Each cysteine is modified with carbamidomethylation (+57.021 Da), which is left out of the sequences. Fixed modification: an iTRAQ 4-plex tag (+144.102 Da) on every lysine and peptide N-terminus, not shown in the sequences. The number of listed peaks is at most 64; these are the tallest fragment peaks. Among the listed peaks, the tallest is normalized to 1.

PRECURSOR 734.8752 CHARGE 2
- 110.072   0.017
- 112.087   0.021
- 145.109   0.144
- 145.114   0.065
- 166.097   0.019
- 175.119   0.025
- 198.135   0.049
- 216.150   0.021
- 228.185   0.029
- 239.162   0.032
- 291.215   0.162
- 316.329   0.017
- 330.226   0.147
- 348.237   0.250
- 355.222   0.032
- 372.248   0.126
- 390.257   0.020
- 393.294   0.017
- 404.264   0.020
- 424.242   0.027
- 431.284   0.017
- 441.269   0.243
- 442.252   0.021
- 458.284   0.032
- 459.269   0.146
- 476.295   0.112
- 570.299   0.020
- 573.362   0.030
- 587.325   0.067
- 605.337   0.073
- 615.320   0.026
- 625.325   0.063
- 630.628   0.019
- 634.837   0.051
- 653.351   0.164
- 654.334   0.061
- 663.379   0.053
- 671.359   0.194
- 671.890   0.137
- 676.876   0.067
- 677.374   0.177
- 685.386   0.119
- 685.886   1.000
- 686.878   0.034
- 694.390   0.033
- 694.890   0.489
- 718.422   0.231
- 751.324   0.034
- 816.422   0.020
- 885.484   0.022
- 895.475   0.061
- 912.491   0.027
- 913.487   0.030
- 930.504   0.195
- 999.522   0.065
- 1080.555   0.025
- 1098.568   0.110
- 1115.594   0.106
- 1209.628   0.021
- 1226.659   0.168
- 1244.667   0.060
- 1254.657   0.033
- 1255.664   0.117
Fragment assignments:
| m/z | ion |
|---|---|
| 685.886 | prec-H3PO4 2+ |
| 348.237 | y2 |
| 441.269 | b3-H3PO4 |
| 718.422 | y5 |
| 930.504 | y7 |
| 653.351 | b5-H3PO4 |
| 291.215 | y1 |
| 330.226 | y2-H2O |
| 459.269 | y3-NH3 |
| 145.109 | tag ion |
| 372.248 | b2 |
| 476.295 | y3 |
| 605.337 | y4 |
| 587.325 | y4-H2O |
| 999.522 | y8-H3PO4 |
| 895.475 | b7-H3PO4 |
| 751.324 | b5 |
| 355.222 | b2-NH3 |
| 458.284 | y3-H2O |
| 913.487 | y7-H2O M+1 |
| 912.491 | y7-H2O |
| 1080.555 | b9-H3PO4 |
| 112.087 | Imm-R-NH3 |
| 816.422 | y6-NH3 |
Peptide call: ARS[Phospho]PDIEQGK
Probability: 99%
Mods: phosphorylation on S3
Calculated mass: 1467.7326 Da
Precursor error: +2.2 ppm
Explained intensity: 57%
Cleavages seen: 7 of 9
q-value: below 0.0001
Residues whose order the peaks leave open: A1-R2, P4-D5

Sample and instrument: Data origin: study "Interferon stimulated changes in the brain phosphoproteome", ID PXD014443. Sample: Mus musculus. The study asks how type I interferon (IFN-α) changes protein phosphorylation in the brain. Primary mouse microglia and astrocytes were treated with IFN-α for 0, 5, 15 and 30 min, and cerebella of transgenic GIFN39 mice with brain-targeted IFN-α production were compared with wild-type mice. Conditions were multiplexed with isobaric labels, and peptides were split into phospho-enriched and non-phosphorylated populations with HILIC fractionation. Conditions of this sample: material: primary astrocytes; extract: singly phosphorylated peptides; fraction: 2. Enzyme: trypsin. These spectra were measured on Q Exactive.